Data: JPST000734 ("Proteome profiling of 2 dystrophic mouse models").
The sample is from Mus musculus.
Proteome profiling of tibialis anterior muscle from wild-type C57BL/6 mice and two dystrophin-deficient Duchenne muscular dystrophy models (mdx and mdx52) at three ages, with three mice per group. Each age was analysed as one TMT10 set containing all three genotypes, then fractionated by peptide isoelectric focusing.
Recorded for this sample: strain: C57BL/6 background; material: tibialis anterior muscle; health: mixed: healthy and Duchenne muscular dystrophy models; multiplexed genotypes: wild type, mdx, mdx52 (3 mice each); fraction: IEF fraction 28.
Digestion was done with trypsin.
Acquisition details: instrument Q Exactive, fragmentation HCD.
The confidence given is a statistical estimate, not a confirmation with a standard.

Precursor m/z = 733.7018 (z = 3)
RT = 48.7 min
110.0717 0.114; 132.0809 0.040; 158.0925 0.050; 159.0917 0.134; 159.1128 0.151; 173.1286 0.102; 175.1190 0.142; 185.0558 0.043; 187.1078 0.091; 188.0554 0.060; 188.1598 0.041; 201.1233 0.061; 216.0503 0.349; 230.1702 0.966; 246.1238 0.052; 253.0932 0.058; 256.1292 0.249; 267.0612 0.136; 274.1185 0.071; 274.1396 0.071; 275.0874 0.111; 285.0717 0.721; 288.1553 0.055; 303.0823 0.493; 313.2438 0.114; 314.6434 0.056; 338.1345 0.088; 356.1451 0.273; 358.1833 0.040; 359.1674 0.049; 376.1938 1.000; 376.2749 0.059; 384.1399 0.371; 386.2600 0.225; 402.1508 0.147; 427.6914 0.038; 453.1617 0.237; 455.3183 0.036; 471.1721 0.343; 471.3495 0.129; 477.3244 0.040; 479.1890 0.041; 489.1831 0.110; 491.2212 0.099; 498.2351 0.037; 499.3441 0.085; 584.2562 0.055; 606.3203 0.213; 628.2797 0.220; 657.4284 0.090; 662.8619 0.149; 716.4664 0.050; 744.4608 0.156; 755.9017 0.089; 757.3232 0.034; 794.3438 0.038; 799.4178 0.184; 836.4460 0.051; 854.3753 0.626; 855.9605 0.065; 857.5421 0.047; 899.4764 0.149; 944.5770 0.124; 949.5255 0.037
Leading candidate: (+229.16)-DSVSLSWLK(+100.02)PEHDGGSR
Certainty: 40%
Precursor neutral mass: 2198.084 Da
Annotated peaks: y1 = 175.1190; y4 = 376.1938; y5 = 491.2212; y6 = 628.2797; y6^2 = 314.6434; y7 = 757.3232; y8 = 854.3753; y8^2 = 427.6914; y1-17 = 158.0925; y4-18 = 358.1833; y4-17 = 359.1674; internal SVS-18 = 256.1292; internal SVS = 274.1396; internal SLS = 288.1553; internal PEHD = 479.1890; Imm-H = 110.0717; Imm-W = 159.0917; cleaved tag = 230.1702